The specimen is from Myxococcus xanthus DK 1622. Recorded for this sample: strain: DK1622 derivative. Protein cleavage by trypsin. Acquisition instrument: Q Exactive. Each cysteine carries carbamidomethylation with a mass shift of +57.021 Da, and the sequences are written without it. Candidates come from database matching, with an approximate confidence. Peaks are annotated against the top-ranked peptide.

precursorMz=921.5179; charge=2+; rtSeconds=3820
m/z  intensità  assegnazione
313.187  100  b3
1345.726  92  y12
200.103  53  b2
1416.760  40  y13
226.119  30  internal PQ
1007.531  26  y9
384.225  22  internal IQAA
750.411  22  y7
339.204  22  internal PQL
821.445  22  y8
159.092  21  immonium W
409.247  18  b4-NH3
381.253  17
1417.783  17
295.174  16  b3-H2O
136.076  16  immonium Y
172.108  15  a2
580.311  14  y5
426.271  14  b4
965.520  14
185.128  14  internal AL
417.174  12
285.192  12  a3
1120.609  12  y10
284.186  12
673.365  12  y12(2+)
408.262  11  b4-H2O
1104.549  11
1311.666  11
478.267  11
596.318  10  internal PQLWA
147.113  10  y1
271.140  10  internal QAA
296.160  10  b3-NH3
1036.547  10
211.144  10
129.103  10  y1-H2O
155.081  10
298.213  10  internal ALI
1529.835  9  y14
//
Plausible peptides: {"QALIAPQLWAGIQAAYK": "50%", "QAIIAPQLWAGIQAAYK": "50%"}
Observed mass: 1841.021 Da